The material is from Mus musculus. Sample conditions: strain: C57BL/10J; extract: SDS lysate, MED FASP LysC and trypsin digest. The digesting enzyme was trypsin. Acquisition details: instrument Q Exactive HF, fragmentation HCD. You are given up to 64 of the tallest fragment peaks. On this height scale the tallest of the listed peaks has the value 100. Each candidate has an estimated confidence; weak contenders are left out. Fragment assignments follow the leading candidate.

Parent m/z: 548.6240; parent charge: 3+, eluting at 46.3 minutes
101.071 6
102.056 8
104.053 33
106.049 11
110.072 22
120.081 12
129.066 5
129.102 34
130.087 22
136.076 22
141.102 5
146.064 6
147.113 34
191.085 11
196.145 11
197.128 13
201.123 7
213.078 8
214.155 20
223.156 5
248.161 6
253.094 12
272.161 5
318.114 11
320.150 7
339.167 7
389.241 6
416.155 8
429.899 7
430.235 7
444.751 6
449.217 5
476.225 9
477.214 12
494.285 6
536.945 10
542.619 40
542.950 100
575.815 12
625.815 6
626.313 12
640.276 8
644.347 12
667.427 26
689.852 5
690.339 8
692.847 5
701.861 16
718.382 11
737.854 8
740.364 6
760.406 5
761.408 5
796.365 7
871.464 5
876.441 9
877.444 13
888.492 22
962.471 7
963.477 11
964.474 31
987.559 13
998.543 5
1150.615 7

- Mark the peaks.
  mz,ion
147.113,y1+
248.161,y2+
718.382,y6+
888.492,y8+
444.751,y8++
987.559,y9+
494.285,y9++
1150.615,y10+
575.815,y10++
644.347,y11++
429.899,y11+++
701.861,y12++
129.102,y1-H2O+
130.087,y1-NH3+
871.464,y8-NH3+
692.847,y12-H2O++
339.167,b3-H2O+
476.225,b4-H2O+
477.214,b4-NH3+
640.276,b5-NH3+
320.150,b5-H2O++
796.365,b7-NH3+
625.815,b11-H2O++
626.313,b11-NH3++
689.852,b12-H2O++
690.339,b12-NH3++
740.364,b13-H2O++
101.071,a1+
214.155,a2+
542.619,p-H2O+++
542.950,p-NH3+++
253.094,int DH
416.155,int DHY
110.072,imm(H)
136.076,imm(Y)
430.235,y11+++ iso1

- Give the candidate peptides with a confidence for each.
  QIDHYVGIARDQTK (confident)